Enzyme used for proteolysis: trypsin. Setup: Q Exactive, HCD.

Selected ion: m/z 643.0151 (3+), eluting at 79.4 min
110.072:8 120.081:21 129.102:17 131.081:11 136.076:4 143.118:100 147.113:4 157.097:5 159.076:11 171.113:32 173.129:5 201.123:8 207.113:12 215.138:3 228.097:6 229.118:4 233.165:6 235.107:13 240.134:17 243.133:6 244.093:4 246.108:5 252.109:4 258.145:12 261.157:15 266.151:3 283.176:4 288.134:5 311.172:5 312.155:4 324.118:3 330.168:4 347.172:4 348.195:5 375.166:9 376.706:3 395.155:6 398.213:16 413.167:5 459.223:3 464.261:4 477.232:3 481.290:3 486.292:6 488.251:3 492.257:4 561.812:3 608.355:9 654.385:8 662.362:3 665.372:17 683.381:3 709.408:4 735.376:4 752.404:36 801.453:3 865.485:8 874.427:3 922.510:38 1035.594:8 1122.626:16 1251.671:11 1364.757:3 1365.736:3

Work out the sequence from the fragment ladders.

Charge 3+ and m/z 643.0151 put the neutral mass of the precursor at 1926.023 Da.

y series, C-terminal end first, starting from the mass of water plus a proton (19.018):
y1 147.113: +128.095 = K
y2 261.157: +114.044 = N
y3 398.213: +137.056 = H
y5 608.355: +210.142 = possibly L/I + P
y6 665.372: +57.017 = G
y7 752.404: +87.032 = S
y8 865.485: +113.081 = L/I
y9 922.510: +57.025 = G
y10 1035.594: +113.084 = L/I
y11 1122.626: +87.032 = S
y12 1251.671: +129.045 = E
y13 1364.757: +113.086 = L/I
MH+ - last y ion: 562.27 = a gap, left open

b ladder (N-terminus first), start = proton (1.007):
b2 171.113: +170.106 = possibly A + V, or G + L/I
b3 258.145: +87.032 = S

Joining the ladders at b 258.145 and y 1364.757: 305.14 = a gap, left open

Putting the steps together: [170.106]S[305.14]LESLGLSG[210.142]HNK. This is not a full sequence. Mass does not tell L from I, so L stands for either.

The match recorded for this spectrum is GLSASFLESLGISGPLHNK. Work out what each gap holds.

GL accounts for the 170.106 gap (calc. 170.106).
ASF accounts for the 305.14 gap (calc. 305.138).
PL accounts for the 210.142 gap (calc. 210.137).
Calculated mass 1926.021 Da; observed 1926.023 Da.

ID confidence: confident
Ion assignments: 147.11 [y1]; 261.16 [y2]; 131.08 [y2^2+]; 398.21 [y3]; 608.36 [y5]; 665.37 [y6]; 752.40 [y7]; 376.71 [y7^2+]; 865.49 [y8]; 922.51 [y9]; 1035.59 [y10]; 1122.63 [y11]; 561.81 [y11^2+]; 1251.67 [y12]; 1364.76 [y13]; 171.11 [b2]; 258.15 [b3]; 129.10 [y1-H2O]; 735.38 [y7-NH3]; 240.13 [b3-H2O]; 311.17 [b4-H2O]; 874.43 [b9-H2O]; 143.12 [a2]; 159.08 [int. SA]; 173.13 [int. LS-CO]; 201.12 [int. LS]; 207.11 [int. SF-CO]; 215.14 [int. LE-CO]; 228.10 [int. SAS-H2O]; 235.11 [int. SF]; 243.13 [int. LE]; 246.11 [int. SAS]; 252.11 [int. HN]; 312.16 [int. LES-H2O]; 330.17 [int. LES]; 477.23 [int. SFLE]; 110.07 [immonium H]; 120.08 [immonium F]